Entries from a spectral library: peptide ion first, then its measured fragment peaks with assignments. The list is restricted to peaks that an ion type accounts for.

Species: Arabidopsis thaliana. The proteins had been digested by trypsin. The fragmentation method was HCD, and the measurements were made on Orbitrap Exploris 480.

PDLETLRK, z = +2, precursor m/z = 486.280
129.1020	999	y1-H2O
130.0860	131	y1-NH3
147.1126	266	y1
185.0916	220	a2
213.0867	425	b2
326.1698	50	b3
517.3516	120	y4
646.3895	167	y5
759.4719	298	y6
874.5011	344	y7
Confidence: very high, 99%